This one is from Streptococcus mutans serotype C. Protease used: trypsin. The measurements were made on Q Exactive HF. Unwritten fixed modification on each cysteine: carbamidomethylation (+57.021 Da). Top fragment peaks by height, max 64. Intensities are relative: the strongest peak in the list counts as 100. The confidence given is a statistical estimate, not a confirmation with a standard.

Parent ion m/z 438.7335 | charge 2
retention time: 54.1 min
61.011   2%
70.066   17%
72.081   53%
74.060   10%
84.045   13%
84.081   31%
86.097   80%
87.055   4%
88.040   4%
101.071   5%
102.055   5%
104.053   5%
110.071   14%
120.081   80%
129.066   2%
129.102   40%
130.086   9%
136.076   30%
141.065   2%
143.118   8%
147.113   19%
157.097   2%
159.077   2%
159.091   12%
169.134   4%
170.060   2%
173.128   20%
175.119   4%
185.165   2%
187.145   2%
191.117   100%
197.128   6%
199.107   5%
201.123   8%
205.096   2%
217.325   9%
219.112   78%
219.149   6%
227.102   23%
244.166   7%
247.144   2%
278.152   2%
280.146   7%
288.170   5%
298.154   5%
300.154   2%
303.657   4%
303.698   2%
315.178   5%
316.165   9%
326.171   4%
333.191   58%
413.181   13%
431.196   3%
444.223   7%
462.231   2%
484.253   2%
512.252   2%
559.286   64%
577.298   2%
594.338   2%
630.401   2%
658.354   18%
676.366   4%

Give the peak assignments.
y1 (147.113), y2 (333.191), y3 (462.231), y4 (559.286), y4++ (280.146), y5 (658.354), b2 (219.112), y1-H2O (129.102), y1-NH3 (130.086), y2-H2O (315.178), y2-NH3 (316.165), y3-H2O (444.223), a2 (191.117), int VP-CO (169.134), int VP (197.128), int PE-CO (199.107), int FV-CO (219.149), int PE (227.102), int FV (247.144), int VPE (326.171), int PEW (413.181), int VPEW (512.252), P immonium (70.066), V immonium (72.081), E-H2O immonium (84.045), K-NH3 immonium (84.081), E immonium (102.055), F immonium (120.081), W immonium (159.091)

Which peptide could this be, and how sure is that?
{"AFVPEWK": 0.99}

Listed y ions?
y1, y2, y3, y4 and y5.

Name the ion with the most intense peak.
m/z 191.117 is identified as a2, representing the first 2 residues (AF), charge 1+, minus CO.